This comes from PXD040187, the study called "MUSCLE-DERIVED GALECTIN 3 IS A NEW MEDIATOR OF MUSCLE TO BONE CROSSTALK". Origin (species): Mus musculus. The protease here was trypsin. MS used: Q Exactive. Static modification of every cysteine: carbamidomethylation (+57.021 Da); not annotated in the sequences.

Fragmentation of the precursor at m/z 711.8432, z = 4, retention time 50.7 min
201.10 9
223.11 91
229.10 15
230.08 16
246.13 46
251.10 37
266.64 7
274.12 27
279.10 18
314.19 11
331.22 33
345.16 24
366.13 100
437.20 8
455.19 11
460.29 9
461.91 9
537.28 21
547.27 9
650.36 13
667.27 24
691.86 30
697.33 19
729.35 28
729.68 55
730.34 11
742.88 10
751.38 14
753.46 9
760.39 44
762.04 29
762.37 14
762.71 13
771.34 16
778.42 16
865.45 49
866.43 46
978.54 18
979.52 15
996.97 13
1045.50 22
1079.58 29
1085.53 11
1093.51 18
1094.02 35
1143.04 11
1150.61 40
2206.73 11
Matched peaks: b3 at 366.13, a2 at 223.11, y18+++ M+1 at 729.68, y14++ at 866.43, y12++ at 760.39, b2 at 251.10, y18++ M+1 at 1094.02, y2 at 331.22, y11++ at 691.86, y18+++ at 729.35, int PPMEPD at 667.27, y18++ at 1093.51, int YD at 279.10, b14-H2O++ at 771.34, int PM at 229.10, y12-H2O++ at 751.38, int PPME at 455.19, y2-NH3 at 314.19, int PM-CO at 201.10
Proposed sequence: SYDVPPPPMEPDHPFYSNISKDRR
Chance of being right: 90%
Also possible: none in contention
Modifications: none; Elemental formula: C127H186N34O39S; Backbone bonds with an ion: 7 of 23